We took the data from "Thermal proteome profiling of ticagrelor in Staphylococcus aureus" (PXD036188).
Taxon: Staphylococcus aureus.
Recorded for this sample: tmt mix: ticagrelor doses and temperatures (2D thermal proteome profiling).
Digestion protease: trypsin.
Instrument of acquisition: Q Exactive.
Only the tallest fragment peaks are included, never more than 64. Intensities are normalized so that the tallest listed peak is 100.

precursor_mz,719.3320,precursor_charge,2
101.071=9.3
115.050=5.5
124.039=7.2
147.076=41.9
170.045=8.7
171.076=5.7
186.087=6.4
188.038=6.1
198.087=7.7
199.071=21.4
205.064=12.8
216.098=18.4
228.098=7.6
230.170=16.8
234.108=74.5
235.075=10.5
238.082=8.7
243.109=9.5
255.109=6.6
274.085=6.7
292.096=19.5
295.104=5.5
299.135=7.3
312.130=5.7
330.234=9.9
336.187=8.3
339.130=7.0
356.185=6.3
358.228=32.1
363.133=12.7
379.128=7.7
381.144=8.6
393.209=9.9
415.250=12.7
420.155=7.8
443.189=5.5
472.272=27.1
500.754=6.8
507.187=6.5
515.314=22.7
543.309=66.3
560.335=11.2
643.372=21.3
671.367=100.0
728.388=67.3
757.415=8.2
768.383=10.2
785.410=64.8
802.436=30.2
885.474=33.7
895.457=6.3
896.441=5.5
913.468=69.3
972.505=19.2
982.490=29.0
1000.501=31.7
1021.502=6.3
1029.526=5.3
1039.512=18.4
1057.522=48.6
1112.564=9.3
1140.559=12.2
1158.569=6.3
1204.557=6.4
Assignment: [TMT6plex]-QGGAQGGQSGM[Oxidation]SQ
Certainty: 0.99
Also possible: none
Mods: a TMT 6/10/11-plex tag on the N-terminus and oxidation on M11
Molecular formula: C52[13C]4H93N18[15N]O23S
Calculated mass: 1436.6517 Da
Explained intensity: 83%
Backbone bonds with an ion: 12 of 12
From protein: Foldase protein PrsA (prsA, P60747)
Protein positions: 308-320
Organism: Staphylococcus aureus
Order not fixed by the main ion series: none
Marked peaks: 671.367 is b5; 234.108 is y2; 913.468 is b8; 728.388 is b6; 543.309 is b4; 785.410 is b7; 1057.522 is b10; 147.076 is y1; 885.474 is a8; 358.228 is b1; 1000.501 is b9; 982.490 is b9-18; 472.272 is b3; 515.314 is a4; 643.372 is a5; 292.096 is internal SGM[Oxidation]; 972.505 is a9; 1039.512 is b10-18; 216.098 is y2-18; 230.170 is intact tag; 205.064 is internal GM[Oxidation]; 415.250 is b2; 363.133 is y3-18; 1140.559 is b11-64; 235.075 is internal M[Oxidation]S; 768.383 is b7-17; 330.234 is a1; 243.109 is internal QGG; 101.071 is imm(Q); 381.144 is y3; 757.415 is a7; 420.155 is y4-18; 379.128 is internal SGM[Oxidation]S; 274.085 is internal SGM[Oxidation]-18; 507.187 is y5-18; 186.087 is internal QG; 1204.557 is b11; 895.457 is b8-18; 115.050 is internal GG; 896.441 is b8-17; 1029.526 is a10